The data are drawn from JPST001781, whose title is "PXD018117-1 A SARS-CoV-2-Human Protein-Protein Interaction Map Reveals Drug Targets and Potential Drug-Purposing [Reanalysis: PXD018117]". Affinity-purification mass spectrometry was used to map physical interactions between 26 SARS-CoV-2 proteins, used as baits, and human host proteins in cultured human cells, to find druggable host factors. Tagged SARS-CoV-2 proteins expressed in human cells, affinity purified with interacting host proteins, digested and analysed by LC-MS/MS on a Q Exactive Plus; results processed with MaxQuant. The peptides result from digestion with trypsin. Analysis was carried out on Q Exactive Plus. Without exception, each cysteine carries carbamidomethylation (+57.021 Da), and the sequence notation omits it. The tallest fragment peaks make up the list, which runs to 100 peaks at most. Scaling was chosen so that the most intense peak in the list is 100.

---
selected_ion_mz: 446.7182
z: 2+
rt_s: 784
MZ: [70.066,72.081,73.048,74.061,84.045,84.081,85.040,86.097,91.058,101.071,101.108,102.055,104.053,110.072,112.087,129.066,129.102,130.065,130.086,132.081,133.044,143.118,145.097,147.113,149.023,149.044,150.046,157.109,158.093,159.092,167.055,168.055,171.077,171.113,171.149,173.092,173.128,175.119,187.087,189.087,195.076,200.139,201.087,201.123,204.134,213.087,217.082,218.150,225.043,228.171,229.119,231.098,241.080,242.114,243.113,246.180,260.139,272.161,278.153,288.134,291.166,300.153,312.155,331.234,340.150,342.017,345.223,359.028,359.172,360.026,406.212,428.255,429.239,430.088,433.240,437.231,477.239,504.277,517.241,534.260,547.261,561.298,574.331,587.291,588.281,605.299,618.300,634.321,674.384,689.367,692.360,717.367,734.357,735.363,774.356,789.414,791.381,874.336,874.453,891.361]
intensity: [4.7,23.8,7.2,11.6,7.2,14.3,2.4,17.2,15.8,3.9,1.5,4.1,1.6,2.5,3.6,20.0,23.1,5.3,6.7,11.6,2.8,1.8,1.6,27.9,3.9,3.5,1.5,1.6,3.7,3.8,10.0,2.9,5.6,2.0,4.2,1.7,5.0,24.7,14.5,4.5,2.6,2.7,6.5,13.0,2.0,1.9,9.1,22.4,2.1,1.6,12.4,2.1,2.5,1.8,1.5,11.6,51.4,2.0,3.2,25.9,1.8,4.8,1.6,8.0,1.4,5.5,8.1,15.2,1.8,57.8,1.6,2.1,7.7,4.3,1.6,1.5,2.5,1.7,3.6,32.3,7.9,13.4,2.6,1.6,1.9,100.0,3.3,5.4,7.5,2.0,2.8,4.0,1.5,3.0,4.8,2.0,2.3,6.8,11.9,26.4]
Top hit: TWAGSQSR
Confidence: secure
PTMs: none
Formula: C37H57N13O13
Calculated mass: 891.4199 Da
Precursor mass error: +2.2 ppm
Intensity explained: 33%
Bonds covered: 5 of 7
Precursor neutral mass: 891.422 Da
Order not fixed by the main ion series: S5-S7
Interpreted peaks:
* 605.299 = y6
* 260.139 = a2
* 534.260 = y5
* 288.134 = b2
* 175.119 = y1
* 74.061 = a1
* 84.045 = Imm-Q-NH3
* 774.356 = y7-NH3
* 101.071 = Imm-Q
* 159.092 = Imm-W
* 158.093 = y1-NH3
* 517.241 = y5-NH3
* 112.087 = Imm-R-NH3
* 477.239 = y4
* 791.381 = y7
* 588.281 = y6-NH3
* 359.172 = b3
* 587.291 = y6-H2O
* 157.109 = y1-H2O